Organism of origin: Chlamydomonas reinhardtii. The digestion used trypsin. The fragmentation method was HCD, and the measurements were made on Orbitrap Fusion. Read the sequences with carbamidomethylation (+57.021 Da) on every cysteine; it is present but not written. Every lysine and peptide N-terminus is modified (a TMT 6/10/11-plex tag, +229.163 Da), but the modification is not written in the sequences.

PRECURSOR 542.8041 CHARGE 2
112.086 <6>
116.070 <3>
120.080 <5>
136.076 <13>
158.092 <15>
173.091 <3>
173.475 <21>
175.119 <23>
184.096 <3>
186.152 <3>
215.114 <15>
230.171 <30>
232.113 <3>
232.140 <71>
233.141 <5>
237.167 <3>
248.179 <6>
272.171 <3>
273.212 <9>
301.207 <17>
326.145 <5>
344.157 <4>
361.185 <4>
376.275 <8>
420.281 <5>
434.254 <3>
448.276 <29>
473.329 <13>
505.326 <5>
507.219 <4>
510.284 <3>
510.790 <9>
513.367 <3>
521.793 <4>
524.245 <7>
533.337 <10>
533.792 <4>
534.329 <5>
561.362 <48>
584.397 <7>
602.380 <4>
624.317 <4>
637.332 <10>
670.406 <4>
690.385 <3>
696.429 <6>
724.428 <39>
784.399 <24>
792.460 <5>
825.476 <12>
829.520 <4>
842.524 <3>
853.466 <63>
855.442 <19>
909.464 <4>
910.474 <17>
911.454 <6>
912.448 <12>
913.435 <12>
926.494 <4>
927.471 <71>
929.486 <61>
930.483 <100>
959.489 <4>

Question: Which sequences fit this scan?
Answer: AFLYEGR (99%)

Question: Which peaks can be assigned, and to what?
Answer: 112.086 Imm-R-NH3, 120.080 Imm-F, 136.076 Imm-Y, 158.092 y1-NH3, 175.119 y1, 215.114 y2-NH3, 230.171 whole tag, 232.140 y2, 273.212 a1, 301.207 b1, 344.157 y3-NH3, 361.185 y3, 420.281 a2, 448.276 b2, 507.219 y4-NH3, 524.245 y4, 561.362 b3, 637.332 y5, 696.429 a4, 724.428 b4, 784.399 y6, 825.476 a5, 853.466 b5

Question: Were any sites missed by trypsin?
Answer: No.

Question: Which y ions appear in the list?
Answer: y1, y2, y3, y4, y5 and y6.